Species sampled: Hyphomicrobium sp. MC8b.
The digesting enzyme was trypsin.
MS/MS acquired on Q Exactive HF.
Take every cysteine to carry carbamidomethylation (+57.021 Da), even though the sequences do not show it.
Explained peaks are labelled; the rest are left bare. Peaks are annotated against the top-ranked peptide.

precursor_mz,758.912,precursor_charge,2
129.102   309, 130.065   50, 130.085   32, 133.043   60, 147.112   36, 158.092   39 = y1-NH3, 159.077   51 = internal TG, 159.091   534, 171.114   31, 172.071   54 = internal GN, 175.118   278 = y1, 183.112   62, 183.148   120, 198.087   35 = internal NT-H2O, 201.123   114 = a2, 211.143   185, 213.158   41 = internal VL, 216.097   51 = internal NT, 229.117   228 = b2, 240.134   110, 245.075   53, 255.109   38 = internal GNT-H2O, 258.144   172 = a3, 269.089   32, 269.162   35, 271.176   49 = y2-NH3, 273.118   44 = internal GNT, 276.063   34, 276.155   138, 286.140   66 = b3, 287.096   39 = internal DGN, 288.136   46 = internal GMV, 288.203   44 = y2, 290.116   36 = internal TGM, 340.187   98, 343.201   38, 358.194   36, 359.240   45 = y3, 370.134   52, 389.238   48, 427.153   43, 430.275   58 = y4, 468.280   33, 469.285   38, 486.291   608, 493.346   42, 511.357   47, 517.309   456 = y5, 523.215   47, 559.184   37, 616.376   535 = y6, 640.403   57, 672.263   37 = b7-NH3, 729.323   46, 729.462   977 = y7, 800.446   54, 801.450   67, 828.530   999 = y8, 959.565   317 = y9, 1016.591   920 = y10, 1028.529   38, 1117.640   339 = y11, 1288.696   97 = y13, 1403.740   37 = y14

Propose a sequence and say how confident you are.
LDGNTGMVLVSAAIR (prob. 0.99)

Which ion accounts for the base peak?
You are looking at y8 at m/z 828.530, which corresponds to the last 8 residues (VLVSAAIR), charge 1+.

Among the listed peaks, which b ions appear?
b2 and b3.